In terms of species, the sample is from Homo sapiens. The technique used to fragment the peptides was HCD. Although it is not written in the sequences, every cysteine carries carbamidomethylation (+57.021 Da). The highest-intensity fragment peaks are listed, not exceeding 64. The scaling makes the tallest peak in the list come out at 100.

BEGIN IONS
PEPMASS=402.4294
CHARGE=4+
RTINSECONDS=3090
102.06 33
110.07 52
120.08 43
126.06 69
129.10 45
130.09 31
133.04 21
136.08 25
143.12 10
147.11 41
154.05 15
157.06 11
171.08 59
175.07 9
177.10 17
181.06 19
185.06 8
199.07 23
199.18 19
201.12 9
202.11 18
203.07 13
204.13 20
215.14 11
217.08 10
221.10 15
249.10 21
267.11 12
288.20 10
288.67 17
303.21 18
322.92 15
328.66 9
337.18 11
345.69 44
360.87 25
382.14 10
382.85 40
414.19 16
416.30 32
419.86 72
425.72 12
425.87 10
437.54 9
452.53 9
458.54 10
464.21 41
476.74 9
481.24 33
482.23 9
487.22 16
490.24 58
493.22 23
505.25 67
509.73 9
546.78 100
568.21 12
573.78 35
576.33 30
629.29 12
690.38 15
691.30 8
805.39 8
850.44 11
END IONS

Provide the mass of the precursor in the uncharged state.
That works out to 1605.688 Da: (m/z − 1.00728) × 4.

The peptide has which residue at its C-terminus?
Residue: lysine (K).

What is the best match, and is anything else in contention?
ESDEHGFDNCLRK, probability 99%

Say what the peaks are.
y1 at 147.11 | y2 at 303.21 | y3 at 416.30 | y4 at 576.33 | y4++ at 288.67 | y5 at 690.38 | y5++ at 345.69 | y7++ at 476.74 | y8++ at 505.25 | y9++ at 573.78 | y9+++ at 382.85 | y10+++ at 425.87 | y11+++ at 464.21 | y12+++ at 493.22 | b2 at 217.08 | y1-H2O at 129.10 | y1-NH3 at 130.09 | y5-NH3++ at 337.18 | y10-H2O++ at 629.29 | b2-H2O at 199.07 | a1 at 102.06 | internal-SD-CO at 175.07 | internal-SD-H2O at 185.06 | internal-SD at 203.07 | internal-EH-H2O at 249.10 | internal-EH at 267.11 | internal-DEH at 382.14 | immonium H at 110.07 | immonium F at 120.08 | immonium C(cam) at 133.04

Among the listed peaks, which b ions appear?
b2.

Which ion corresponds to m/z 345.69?
The ion y5++ accounts for m/z 345.69: the last 5 residues (NCLRK), charge 2+.

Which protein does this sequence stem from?
Thioredoxin-like protein 1 (TXNL1, O43396), residues 140 to 152.